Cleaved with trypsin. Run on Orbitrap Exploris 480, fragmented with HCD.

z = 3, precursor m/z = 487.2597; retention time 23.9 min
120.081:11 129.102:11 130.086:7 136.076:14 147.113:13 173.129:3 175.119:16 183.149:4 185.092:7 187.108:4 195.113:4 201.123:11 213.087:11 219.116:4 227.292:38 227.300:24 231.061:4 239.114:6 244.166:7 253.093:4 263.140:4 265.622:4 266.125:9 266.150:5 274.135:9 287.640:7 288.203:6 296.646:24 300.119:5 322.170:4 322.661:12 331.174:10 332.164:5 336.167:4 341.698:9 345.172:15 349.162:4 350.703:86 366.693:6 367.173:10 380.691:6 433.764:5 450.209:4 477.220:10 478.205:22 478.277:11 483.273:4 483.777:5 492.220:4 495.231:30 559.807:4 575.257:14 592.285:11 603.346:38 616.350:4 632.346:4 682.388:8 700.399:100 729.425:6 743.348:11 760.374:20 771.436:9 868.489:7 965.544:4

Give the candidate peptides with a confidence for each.
QTHQPPAPN(+0.98)SLIR
Confidence in the match: 95%
Next best: none found

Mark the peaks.
175.119 [y1 +R] | 288.203 [y2 +I] | 603.346 [y5 +N(+0.98)SL] | 700.399 [y6 +P] | 350.703 [y6++] | 771.436 [y7 +A] | 868.489 [y8 +P] | 965.544 [y9 +P] | 483.273 [y9++] | 367.173 [b3 +QTH] | 495.231 [b4 +Q] | 592.285 [b5 +P] | 296.646 [b5++] | 345.172 [b6++ +P] | 760.374 [b7 +A] | 380.691 [b7++] | 682.388 [y6-H2O] | 341.698 [y6-H2O++] | 213.087 [b2-NH3] | 349.162 [b3-H2O] | 477.220 [b4-H2O] | 478.205 [b4-NH3] | 239.114 [b4-H2O++] | 575.257 [b5-NH3] | 287.640 [b5-H2O++] | 336.167 [b6-H2O++] | 743.348 [b7-NH3] | 173.129 [internal SL-CO] | 195.113 [internal PP] | 201.123 [internal SL] | 266.125 [internal HQ] | 266.150 [internal PPA] | 300.119 [internal PN(+0.98)S]

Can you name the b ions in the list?
b3, b4, b5, b6 and b7.

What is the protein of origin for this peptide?
Complement C1q subcomponent subunit C (C1QC, P02747), residues 127 to 139.